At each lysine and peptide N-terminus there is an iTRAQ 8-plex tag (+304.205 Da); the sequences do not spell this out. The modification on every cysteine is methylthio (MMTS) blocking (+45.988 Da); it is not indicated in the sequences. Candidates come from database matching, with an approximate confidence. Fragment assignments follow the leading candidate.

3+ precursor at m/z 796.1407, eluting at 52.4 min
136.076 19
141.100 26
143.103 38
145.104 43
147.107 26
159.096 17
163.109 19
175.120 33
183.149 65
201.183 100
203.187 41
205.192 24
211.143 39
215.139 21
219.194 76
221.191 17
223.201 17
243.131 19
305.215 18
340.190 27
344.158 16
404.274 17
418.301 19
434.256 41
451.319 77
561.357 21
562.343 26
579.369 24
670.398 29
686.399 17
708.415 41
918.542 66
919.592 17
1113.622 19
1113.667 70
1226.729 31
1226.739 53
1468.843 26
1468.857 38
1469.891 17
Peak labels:
451.319  y1 +K
579.369  y2 +Q
708.415  y3 +E
918.542  y5 +PI
434.256  b1 +E
1113.667  b7
1226.739  b8 +L
1468.857  b10 +LE
562.343  y2-NH3
Proposed peptides:
1. EIRPALELLEPIEQK (very high, 99%)
Molecular formula: C94[13C]14H184N26[15N]2O31; Theoretical neutral mass: 2385.4093 Da; Bond coverage: 7 of 14; From protein: Rab GDP dissociation inhibitor beta (GDI2, P50395); Residues: 365-379; Organism: Homo sapiens

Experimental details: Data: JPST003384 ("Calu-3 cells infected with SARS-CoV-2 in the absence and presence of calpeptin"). The sample comes from Homo sapiens. Recorded for this sample: strain: Calu-3; material: cells. The enzyme used for digestion was trypsin. Analysis was carried out on TripleTOF 5600.